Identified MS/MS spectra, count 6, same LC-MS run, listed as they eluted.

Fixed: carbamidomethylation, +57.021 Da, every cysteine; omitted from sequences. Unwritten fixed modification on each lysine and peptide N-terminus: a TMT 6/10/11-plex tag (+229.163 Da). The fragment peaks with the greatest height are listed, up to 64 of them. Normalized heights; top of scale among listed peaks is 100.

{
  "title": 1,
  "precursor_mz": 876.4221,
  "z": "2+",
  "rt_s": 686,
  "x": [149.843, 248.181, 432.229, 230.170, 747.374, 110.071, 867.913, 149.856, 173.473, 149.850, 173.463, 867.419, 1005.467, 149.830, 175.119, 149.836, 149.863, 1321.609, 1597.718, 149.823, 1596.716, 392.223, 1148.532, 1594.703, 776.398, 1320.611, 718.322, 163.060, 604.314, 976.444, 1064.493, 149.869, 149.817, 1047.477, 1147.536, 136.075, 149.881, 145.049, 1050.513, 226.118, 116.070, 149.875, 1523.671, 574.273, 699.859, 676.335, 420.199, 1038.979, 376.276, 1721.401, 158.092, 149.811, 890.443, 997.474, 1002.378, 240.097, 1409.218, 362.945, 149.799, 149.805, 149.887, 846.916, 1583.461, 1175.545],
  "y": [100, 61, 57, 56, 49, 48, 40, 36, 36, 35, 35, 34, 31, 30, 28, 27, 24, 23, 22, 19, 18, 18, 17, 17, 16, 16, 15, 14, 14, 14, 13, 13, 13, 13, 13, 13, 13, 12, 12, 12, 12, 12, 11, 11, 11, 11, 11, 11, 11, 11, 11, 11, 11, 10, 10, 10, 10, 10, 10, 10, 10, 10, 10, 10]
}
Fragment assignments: 175.119 is y1+ +R, 676.335 is y7+, 747.374 is y8+ +A, 976.444 is y10+ +ND, 1047.477 is y11+ +A, 1148.532 is y12+ +T, 1320.611 is y14+ +AT, 718.322 is y15++ +D, 432.229 is b2+ +SD, 604.314 is b4+ +AT, 776.398 is b6+ +TA, 890.443 is b7+ +N, 1005.467 is b8+ +D, 1147.536 is b10+ +AA, 158.092 is y1-NH3+, 867.419 is prec-H2O++, 867.913 is prec-NH3++, 230.170 is cleaved tag, 1321.609 is y14+ isotope
ID: SDATTANDAASANASR
Estimated confidence: 0.99

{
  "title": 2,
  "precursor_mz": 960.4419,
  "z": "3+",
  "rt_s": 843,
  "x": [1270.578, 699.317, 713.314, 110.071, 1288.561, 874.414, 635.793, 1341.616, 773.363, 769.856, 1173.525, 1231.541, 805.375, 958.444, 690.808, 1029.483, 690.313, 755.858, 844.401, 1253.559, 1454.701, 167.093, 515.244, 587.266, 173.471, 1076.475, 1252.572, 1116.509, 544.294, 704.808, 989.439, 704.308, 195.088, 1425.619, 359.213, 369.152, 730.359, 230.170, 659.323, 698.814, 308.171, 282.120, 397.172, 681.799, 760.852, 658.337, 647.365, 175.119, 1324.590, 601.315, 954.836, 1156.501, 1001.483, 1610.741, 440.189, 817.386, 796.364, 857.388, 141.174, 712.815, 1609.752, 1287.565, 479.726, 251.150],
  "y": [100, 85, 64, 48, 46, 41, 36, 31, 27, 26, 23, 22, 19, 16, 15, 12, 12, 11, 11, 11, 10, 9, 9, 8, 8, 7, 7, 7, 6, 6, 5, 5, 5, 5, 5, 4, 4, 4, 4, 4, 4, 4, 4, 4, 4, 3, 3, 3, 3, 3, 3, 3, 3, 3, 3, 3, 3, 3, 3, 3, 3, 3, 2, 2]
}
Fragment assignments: 175.119 is y1+ +R, 659.323 is y6+, 730.359 is y7+ +A, 817.386 is y8+ +S, 874.414 is y9+ +G, 989.439 is y10+ +D, 1076.475 is y11+ +S, 1173.525 is y12+ +P, 587.266 is y12++, 1270.578 is y13+ +P, 635.793 is y13++, 1341.616 is y14+ +A, 1454.701 is y15+ +L, 359.213 is b1+ +E, 544.294 is b4+ +GGA, 601.315 is b5+ +G, 658.337 is b6+ +G, 773.363 is b7+ +D, 844.401 is b8+ +A, 958.444 is b9+ +N, 1029.483 is b10+ +A, 1116.509 is b11+ +S, 1231.541 is b12+ +D, 1288.561 is b13+ +G, 1425.619 is b14+ +H, 713.314 is b14++, 769.856 is b15++ +L, 1609.752 is b16+ +A, 805.375 is b16++, 857.388 is y9-NH3+, 1156.501 is y12-NH3+, 1252.572 is y13-H2O+, 1253.559 is y13-NH3+, 1324.590 is y14-NH3+, 704.308 is b14-H2O++, 760.852 is b15-H2O++, 796.364 is b16-H2O++, 1287.565 is b27-NH3++, 1001.483 is a10+, 167.093 is internal-GH-CO, 195.088 is internal-GH, 251.150 is internal-HL, 308.171 is internal-GHL, 397.172 is internal-PPSD, 110.071 is imm. H, 230.170 is cleaved tag, 704.808 is b14-H2O++ isotope
ID: EGGAGGDANASDGHLAPPSDGSAGNAQNR
Estimated confidence: 0.99

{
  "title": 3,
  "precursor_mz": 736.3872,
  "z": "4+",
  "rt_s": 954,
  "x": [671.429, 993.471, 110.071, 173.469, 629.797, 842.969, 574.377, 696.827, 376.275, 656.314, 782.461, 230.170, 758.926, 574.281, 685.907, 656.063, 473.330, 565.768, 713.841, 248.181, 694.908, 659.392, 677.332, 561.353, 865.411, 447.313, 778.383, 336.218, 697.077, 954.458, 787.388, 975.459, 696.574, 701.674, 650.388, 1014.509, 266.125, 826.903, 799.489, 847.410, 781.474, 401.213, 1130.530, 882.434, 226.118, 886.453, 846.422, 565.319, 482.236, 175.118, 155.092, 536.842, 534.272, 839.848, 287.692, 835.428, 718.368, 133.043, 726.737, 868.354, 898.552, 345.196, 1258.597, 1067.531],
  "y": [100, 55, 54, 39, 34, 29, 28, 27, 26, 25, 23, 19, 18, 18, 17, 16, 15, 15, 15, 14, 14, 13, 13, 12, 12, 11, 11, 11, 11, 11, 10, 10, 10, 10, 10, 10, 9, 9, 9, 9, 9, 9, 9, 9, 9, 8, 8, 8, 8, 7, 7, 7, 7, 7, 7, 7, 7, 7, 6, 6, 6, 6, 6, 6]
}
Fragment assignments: 376.275 is y1+ +K, 574.377 is y3+ +PT, 287.692 is y3++, 671.429 is y4+ +P, 336.218 is y4++, 799.489 is y5+ +Q, 898.552 is y6+ +V, 758.926 is y11++, 842.969 is y13++ +PA, 677.332 is b4+, 778.383 is b5+ +T, 865.411 is b6+ +S, 993.471 is b7+ +Q, 1130.530 is b8+ +H, 565.768 is b8++, 1258.597 is b9+ +Q, 629.797 is b9++, 713.841 is b11++ +PA, 954.458 is b15++, 781.474 is y5-H2O+, 782.461 is y5-NH3+, 975.459 is b7-H2O+, 226.118 is internal-QP, 266.125 is internal-QH, 482.236 is internal-PQQQ, 718.368 is internal-PQQQHV, 110.071 is imm. H, 230.170 is cleaved tag
ID: QMGMTSQHQPAPQQQHVQPPTK
Estimated confidence: 0.99

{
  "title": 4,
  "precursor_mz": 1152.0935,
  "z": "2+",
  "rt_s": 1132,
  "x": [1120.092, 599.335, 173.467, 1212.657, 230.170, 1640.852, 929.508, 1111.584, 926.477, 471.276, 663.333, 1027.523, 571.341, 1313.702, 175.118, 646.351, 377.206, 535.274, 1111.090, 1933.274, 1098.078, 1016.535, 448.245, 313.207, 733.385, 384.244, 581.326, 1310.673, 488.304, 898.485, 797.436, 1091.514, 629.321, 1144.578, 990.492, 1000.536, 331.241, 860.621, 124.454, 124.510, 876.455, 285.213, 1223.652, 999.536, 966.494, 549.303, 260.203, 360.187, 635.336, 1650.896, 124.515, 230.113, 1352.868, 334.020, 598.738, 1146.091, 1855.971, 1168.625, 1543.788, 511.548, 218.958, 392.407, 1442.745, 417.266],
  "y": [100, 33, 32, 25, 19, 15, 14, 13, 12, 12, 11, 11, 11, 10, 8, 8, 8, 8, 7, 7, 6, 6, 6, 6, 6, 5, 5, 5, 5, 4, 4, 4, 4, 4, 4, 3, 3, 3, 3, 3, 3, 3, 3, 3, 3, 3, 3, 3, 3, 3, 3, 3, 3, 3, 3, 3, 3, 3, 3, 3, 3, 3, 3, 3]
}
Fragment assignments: 175.118 is y1+ +R, 549.303 is y5+, 646.351 is y6+ +P, 733.385 is y7+ +S, 929.508 is y9+ +PV, 1016.535 is y10+ +S, 1212.657 is y12+ +PV, 1313.702 is y13+ +T, 1442.745 is y14+ +E, 1543.788 is y15+ +T, 1640.852 is y16+ +P, 377.206 is b1+ +M(ox), 448.245 is b2+ +A, 535.274 is b3+ +S, 663.333 is b4+ +Q, 1091.514 is b8+, 360.187 is y3-NH3+, 629.321 is y6-NH3+, 876.455 is y17-NH3++, 384.244 is b2-CH4SO+, 471.276 is b3-CH4SO+, 599.335 is b4-CH4SO+, 797.436 is b6-CH4SO+, 926.477 is b7-CH4SO+, 1027.523 is b8-CH4SO+, 1223.652 is b10-CH4SO+, 1310.673 is b11-CH4SO+, 635.336 is a4+, 1120.092 is prec-CH4SO++, 230.170 is cleaved tag
ID: M(ox)ASQPTETPVSPVSPTATTR
Estimated confidence: 0.99

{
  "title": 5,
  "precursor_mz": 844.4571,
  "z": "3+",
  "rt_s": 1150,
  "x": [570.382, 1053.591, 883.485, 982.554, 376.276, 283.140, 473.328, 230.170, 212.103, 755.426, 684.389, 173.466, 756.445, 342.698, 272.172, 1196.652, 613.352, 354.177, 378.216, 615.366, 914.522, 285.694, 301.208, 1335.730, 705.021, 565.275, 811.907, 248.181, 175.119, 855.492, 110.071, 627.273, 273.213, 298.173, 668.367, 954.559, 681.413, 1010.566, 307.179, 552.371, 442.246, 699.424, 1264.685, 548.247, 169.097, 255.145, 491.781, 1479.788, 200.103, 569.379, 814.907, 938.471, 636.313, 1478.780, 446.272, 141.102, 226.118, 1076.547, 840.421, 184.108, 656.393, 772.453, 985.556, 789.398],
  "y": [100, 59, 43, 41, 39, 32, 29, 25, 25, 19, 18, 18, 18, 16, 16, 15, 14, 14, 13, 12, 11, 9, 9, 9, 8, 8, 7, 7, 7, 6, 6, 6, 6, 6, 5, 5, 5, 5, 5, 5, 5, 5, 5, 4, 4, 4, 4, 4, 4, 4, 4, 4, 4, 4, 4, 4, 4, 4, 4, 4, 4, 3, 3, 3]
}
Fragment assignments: 376.276 is y1+ +K, 473.328 is y2+ +P, 570.382 is y3+ +P, 285.694 is y3++, 699.424 is y4+ +E, 756.445 is y5+ +G, 914.522 is y7+ +AS, 985.556 is y8+ +A, 1196.652 is y10+ +PN, 1478.780 is y13+ +PNA, 301.208 is b1+ +A, 613.352 is b4+ +PSQ, 684.389 is b5+ +A, 755.426 is b6+ +A, 883.485 is b7+ +Q, 982.554 is b8+ +V, 1053.591 is b9+ +A, 1264.685 is b11+ +PN, 1335.730 is b12+ +A, 552.371 is y3-H2O+, 681.413 is y4-H2O+, 273.213 is a1+, 656.393 is a5+, 855.492 is a7+, 954.559 is a8+, 141.102 is internal-AP-CO, 169.097 is internal-AP, 184.108 is internal-PN-CO, 200.103 is internal-QA, 212.103 is internal-PN, 283.140 is internal-APN, 354.177 is internal-APNA, 565.275 is internal-PNAPNA, 230.170 is cleaved tag, 1479.788 is y13+ isotope
ID: APSQAAQVAPNAPNAASGEPPK
Estimated confidence: 0.99

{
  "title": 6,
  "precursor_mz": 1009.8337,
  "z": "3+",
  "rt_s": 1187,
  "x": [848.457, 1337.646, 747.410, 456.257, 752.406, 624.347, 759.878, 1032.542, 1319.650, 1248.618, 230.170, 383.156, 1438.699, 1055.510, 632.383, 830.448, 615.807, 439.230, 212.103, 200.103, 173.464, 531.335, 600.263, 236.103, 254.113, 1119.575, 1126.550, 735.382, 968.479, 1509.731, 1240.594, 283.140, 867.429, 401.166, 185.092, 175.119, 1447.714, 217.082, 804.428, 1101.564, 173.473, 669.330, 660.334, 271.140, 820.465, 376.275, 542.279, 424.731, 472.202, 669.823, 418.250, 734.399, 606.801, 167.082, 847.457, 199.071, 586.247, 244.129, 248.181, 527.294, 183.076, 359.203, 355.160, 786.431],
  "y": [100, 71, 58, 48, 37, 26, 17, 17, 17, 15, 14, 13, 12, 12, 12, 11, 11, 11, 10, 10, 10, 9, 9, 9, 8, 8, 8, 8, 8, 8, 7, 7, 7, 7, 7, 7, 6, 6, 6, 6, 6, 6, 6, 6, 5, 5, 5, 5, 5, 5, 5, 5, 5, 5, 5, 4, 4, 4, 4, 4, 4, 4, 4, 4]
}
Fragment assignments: 175.119 is y1+ +R, 359.203 is y3+ +PS, 456.257 is y4+ +P, 527.294 is y5+ +A, 624.347 is y6+ +P, 752.406 is y7+ +Q, 867.429 is y8+ +D, 968.479 is y9+ +T, 1055.510 is y10+ +S, 1126.550 is y11+ +A, 1240.594 is y12+ +N, 1337.646 is y13+ +P, 669.330 is y13++, 1438.699 is y14+ +T, 1509.731 is y15+ +A, 418.250 is b2+ +TS, 531.335 is b3+ +L, 632.383 is b4+ +T, 747.410 is b5+ +D, 848.457 is b6+ +T, 1032.542 is b8+ +PS, 1119.575 is b9+ +S, 1248.618 is b10+ +E, 1319.650 is b11+ +A, 1447.714 is b12+ +Q, 439.230 is y4-NH3+, 734.399 is y7-H2O+, 735.382 is y7-NH3+, 830.448 is b6-H2O+, 1101.564 is b9-H2O+, 820.465 is a6+, 167.082 is internal-PS-H2O, 185.092 is internal-PS, 199.071 is internal-TD-H2O, 200.103 is internal-AQ, 212.103 is internal-PN, 217.082 is internal-TD, 244.129 is internal-AAT, 271.140 is internal-AQA, 283.140 is internal-PNA, 401.166 is internal-DTPS, 472.202 is internal-PSSEA, 586.247 is internal-PNASTD, 600.263 is internal-PSSEAQ, 230.170 is cleaved tag
ID: TSLTDTPSSEAQAATPNASTDQPAPPSR
Estimated confidence: 0.99

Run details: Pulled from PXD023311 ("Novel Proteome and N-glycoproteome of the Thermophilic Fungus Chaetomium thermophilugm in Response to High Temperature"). The material is from Thermochaetoides thermophila. Recorded for this sample: strain: CGMCC 3.17990; material: mycelium; medium: CCM medium; time: 3 days growth; temperature: 30, 50 and 55 °C mixed in one TMT set; fraction: 2. The digest was prepared with trypsin. Fragmentation: HCD; instrument: Q Exactive Plus.